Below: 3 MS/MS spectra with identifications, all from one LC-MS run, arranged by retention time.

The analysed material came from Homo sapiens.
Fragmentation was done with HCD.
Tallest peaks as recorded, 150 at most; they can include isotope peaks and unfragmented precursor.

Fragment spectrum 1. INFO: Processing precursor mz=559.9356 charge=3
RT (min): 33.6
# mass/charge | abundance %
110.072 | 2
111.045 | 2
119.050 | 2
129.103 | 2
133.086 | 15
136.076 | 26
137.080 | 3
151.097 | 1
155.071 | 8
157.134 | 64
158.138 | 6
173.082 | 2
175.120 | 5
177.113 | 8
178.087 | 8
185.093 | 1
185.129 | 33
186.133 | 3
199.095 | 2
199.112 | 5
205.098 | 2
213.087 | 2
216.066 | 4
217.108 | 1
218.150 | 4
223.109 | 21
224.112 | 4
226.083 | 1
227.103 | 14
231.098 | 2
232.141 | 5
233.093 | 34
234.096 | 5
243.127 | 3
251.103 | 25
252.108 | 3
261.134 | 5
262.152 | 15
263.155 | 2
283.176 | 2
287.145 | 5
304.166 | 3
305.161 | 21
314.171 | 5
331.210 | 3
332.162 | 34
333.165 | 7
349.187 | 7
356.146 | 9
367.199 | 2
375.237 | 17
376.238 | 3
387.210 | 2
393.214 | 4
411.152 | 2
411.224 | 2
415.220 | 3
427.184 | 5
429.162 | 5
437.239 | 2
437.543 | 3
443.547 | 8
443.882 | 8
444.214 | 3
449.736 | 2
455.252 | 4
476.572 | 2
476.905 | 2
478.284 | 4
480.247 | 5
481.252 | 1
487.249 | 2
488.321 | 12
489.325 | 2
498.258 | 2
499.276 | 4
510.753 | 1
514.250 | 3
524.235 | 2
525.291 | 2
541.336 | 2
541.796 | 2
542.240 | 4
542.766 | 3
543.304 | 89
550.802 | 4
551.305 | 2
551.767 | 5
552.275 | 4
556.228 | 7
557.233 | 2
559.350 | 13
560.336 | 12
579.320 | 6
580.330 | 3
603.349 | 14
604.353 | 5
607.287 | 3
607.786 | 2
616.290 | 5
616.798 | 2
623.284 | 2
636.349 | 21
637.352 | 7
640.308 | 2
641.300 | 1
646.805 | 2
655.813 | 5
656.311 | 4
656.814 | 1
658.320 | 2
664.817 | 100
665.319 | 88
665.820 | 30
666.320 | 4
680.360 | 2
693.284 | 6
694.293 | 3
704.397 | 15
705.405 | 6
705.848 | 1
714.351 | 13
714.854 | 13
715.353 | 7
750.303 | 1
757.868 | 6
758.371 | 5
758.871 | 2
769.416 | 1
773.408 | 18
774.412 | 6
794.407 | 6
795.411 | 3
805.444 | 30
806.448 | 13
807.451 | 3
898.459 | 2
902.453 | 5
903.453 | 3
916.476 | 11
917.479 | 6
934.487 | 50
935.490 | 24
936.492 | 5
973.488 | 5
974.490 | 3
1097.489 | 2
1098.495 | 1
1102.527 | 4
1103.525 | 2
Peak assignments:
664.817  y12++
665.319  y12++ isotope
332.162  b3-H2O
233.093  b2-H2O
665.820  y12++ 2nd isotope
136.076  Imm-Y
251.103  b2
223.109  a2
636.349  y6
773.408  y7
714.351  y13++
714.854  y13++ isotope
356.146  int PEE
443.547  y12+++
443.882  y12+++ isotope
556.228  int PEEAE
637.352  y6 isotope
333.165  b3-H2O isotope
715.353  y13++ 2nd isotope
774.412  y7 isotope
757.868  y14++
693.284  int PEEAEH
902.453  y8
427.184  int PEEA
232.141  y2
551.767  y10++
758.371  y14++ isotope
973.488  y9
616.290  y11++
655.813  y12-H2O++
234.096  b2-H2O isotope
175.120  y1
1102.527  y10
478.284  y4
666.320  y12++ 3rd isotope
656.311  y12-H2O++ isotope
224.112  a2 isotope
607.287  y11-H2O++
252.108  b2 isotope
974.490  y9 isotope
331.210  y3
137.080  Imm-Y isotope
444.214  y12+++ 2nd isotope
694.293  int PEEAEH isotope
542.766  y10-H2O++
304.166  int FVG
903.453  y8 isotope
1103.525  y10 isotope
616.798  y11++ isotope
476.572  y13+++
758.871  y14++ 2nd isotope
557.233  int PEEAE isotope
487.249  y9++
607.786  y11-H2O++ isotope
387.210  y7++
476.905  y13+++ isotope
110.072  Imm-H
656.814  y12-H2O++ 2nd isotope
Leading candidate: YSVPEEAEHGTFVGR
Match probability: 99%
Organism: Homo sapiens

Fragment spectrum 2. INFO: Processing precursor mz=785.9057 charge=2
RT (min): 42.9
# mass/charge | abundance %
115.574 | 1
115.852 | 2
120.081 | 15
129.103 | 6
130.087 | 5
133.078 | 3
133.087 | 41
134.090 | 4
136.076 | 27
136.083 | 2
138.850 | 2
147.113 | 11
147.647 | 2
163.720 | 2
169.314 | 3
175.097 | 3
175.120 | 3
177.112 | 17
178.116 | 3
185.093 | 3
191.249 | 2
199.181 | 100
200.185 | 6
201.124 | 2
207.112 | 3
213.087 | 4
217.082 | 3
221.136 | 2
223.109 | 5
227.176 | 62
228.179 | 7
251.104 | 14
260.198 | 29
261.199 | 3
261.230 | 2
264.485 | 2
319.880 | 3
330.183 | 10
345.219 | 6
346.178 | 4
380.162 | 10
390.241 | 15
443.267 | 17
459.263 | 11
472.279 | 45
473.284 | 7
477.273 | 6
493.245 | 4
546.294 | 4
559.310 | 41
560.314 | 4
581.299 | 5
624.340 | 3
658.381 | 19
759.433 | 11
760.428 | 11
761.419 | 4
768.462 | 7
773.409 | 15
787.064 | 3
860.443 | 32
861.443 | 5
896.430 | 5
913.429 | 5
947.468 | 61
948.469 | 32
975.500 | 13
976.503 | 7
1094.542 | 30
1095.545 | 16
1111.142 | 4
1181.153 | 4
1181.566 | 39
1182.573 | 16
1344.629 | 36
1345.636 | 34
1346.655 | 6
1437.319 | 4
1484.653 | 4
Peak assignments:
199.181  a2
227.176  b2
947.468  y9
472.279  y4
559.310  y5
1181.566  y11
1344.629  y12
1345.636  y12 isotope
860.443  y8
948.469  y9 isotope
1094.542  y10
260.198  y2
136.076  Imm-Y
658.381  y6
1095.545  y10 isotope
1182.573  y11 isotope
120.081  Imm-F
773.409  y7
390.241  b3
251.104  int YS
147.113  y1
459.263  b4-H2O
228.179  b2 isotope
473.284  y4 isotope
477.273  b4
129.103  y1-H2O
200.185  a2 isotope
223.109  int YS-CO
130.087  y1-NH3
861.443  y8 isotope
913.429  b8
560.314  y5 isotope
213.087  int PD
624.340  b5
261.199  y2 isotope
185.093  int SP
Leading candidate: IIYSFSSDVSPDIK
Match probability: 99%

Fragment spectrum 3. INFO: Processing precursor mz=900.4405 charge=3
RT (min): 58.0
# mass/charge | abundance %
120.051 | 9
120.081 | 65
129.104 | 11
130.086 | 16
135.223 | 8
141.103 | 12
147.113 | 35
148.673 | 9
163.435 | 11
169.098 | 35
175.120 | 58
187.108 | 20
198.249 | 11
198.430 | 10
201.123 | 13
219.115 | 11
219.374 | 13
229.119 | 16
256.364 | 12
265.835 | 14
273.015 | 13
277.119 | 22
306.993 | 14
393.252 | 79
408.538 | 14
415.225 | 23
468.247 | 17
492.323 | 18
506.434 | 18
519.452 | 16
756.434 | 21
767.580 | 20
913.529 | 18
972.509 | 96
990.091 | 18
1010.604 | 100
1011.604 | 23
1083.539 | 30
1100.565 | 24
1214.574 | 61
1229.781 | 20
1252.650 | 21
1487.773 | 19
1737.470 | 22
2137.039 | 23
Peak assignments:
972.509  y8
393.252  y3
120.081  Imm-F
169.098  b2-H2O
147.113  y1
1083.539  y9-NH3
1100.565  y9
415.225  b4
756.434  y6
187.108  b2
492.323  y4
130.086  y1-NH3
229.119  int VE
201.123  int TV
219.115  int AF
129.104  y1-H2O
Leading candidate: VSVEVADVNDNAPAFAQSEYTVFVK
Match probability: 90%